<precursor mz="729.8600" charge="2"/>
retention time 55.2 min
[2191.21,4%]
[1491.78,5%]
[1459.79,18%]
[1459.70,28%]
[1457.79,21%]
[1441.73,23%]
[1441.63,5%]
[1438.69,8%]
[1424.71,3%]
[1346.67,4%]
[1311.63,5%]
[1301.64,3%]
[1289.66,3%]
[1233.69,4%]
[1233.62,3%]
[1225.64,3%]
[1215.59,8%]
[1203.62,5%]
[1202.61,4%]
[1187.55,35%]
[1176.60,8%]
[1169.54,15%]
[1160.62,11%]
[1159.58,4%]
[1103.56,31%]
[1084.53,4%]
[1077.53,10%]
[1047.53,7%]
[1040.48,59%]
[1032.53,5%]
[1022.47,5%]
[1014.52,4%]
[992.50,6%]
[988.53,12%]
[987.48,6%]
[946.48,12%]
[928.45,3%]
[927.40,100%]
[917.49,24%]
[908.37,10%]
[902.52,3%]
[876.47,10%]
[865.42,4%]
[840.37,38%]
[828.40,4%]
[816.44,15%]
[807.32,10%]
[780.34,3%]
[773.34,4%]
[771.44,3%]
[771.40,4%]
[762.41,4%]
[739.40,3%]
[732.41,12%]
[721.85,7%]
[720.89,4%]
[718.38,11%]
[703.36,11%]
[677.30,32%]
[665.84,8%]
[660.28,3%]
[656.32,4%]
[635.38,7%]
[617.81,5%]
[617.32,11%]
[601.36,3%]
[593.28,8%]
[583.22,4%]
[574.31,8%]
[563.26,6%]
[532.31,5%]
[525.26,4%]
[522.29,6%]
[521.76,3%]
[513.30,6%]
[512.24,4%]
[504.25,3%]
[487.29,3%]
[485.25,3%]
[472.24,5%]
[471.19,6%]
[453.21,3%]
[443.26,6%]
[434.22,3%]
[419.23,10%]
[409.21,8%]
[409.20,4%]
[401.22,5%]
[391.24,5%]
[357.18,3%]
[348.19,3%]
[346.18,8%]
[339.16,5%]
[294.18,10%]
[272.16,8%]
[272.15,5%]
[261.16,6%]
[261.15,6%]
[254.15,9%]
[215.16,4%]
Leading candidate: ASIFLSYNEC[Carbamidomethyl]VR
Confidence: 0.99
Alternatives: none in contention
Modified residues: carbamidomethylation on C10 | Formula: C64H99N17O20S | Calculated monoisotopic mass: 1457.6973 Da | Error: +5.6 ppm | Matched intensity: 36% | Cleavages seen: 7 of 11
Peak labels: b3-H2O at 254.15, b3 at 272.16, internal SIF at 348.19, a4 at 391.24, b4-H2O at 401.22, b4 at 419.23, y3 at 434.22, b5 at 532.31, y4 at 563.26, y5-NH3 at 660.28, y5 at 677.30, y6 at 840.37, y7 at 927.40, y8-H2O at 1022.47, y8 at 1040.48, y9-H2O at 1169.54, y9 at 1187.55
Looks chimeric with: EPGPSDNQLIDFK (2+), giving y2 at 294.18, y4 at 522.29, y5 at 635.38, y8 at 992.50, y11 at 1233.62

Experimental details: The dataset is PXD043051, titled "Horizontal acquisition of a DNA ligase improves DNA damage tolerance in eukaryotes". The sample was prepared from Adineta vaga. Sample conditions: material: whole animal soluble protein extract. Proteins were digested with trypsin. Instrument = timsTOF Pro.